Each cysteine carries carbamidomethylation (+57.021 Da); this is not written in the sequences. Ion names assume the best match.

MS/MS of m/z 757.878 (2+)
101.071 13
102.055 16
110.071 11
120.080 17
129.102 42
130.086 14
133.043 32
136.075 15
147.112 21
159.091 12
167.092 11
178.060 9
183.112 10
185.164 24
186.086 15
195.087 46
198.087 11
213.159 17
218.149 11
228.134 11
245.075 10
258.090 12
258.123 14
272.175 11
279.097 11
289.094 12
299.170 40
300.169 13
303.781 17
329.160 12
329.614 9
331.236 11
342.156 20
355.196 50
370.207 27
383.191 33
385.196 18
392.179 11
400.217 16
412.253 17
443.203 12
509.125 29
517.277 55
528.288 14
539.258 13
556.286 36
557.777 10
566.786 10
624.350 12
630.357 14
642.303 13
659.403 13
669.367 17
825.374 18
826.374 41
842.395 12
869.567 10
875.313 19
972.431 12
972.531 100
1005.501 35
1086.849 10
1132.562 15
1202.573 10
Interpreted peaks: 101.071 -> immonium Q | 129.102 -> y1-18 | 130.086 -> y1-17 | 133.043 -> immonium C(cam) | 147.112 -> y1 | 218.149 -> y2 | 331.236 -> y3 | 355.196 -> a4 | 383.191 -> b4 | 557.777 -> y10-18^2 | 566.786 -> y10^2 | 659.403 -> y6 | 972.531 -> y9 | 1132.562 -> y10
Top hit: (-17.03)-QTGLCPTDSLQIAK, probability 90%
Modified residues: cyclisation to pyroglutamate on the N-terminus
Matched intensity: 30%
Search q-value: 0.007
Protein match: Hematopoietic prostaglandin D synthase-like (LOC116306876, A0A6P8J6B4)
Observed mass: 1513.741 Da
Stretches of unproven order: Q1-L4, P6-D8, S9-Q11

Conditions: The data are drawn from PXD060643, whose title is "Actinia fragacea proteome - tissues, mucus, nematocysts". The sample analysed here came from Actinia fragacea. The proteins had been digested by trypsin. Measured on Q Exactive HF (HCD).